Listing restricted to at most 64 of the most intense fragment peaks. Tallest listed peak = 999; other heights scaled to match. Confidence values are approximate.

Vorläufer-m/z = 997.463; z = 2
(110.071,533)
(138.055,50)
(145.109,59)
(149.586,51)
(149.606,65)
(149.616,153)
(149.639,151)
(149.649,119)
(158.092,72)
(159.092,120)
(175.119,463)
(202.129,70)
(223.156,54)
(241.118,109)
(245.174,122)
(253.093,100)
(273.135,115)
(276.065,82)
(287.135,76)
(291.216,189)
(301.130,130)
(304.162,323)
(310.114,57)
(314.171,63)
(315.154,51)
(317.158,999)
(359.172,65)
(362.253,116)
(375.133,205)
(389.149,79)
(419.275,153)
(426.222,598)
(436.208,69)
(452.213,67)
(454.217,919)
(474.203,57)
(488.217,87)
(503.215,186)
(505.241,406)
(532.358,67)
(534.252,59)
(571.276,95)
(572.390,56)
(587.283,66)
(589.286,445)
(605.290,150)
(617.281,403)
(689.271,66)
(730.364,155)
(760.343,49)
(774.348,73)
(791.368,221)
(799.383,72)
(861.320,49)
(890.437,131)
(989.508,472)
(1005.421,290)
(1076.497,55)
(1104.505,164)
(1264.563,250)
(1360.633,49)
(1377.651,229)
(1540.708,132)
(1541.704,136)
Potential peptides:
  [iTRAQ4plex]-GDHYLC[Carbamidomethyl]DVVWATEER	99%
Monoisotopic mass: 1992.9122 Da | Taxon: Mus musculus | Observed mass: 1992.911 Da
Labelled peaks: 175.119 [y1], 304.162 [y2], 534.252 [y4], 605.290 [y5], 791.368 [y6], 890.437 [y7], 989.508 [y8], 1264.563 [y10], 1377.651 [y11], 1540.708 [y12], 202.129 [b1], 317.158 [b2], 454.217 [b3], 617.281 [b4], 730.364 [b5], 1005.421 [b7], 503.215 [b7²⁺], 158.092 [y1-NH3], 287.135 [y2-NH3], 587.283 [y5-H2O], 774.348 [y6-NH3], 1360.633 [y11-NH3], 436.208 [b3-H2O], 426.222 [a3], 589.286 [a4], 253.093 [internal DH], 273.135 [internal HY-CO], 276.065 [internal C[Carbamidomethyl]D], 301.130 [internal HY], 314.171 [internal DVV], 359.172 [internal WAT], 375.133 [internal C[Carbamidomethyl]DV], 389.149 [internal LC[Carbamidomethyl]D], 474.203 [internal C[Carbamidomethyl]DVV], 488.217 [internal LC[Carbamidomethyl]DV], 110.071 [immonium H], 159.092 [immonium W], 145.109 [intact tag], 1541.704 [y12 iso1]

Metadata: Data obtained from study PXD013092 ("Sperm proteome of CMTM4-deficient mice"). The sample derives from Mus musculus. The sample: material: sperm; itraq mix: Cmtm4 knockout and wild type. Protein cleavage by trypsin. Acquisition was done on Q Exactive.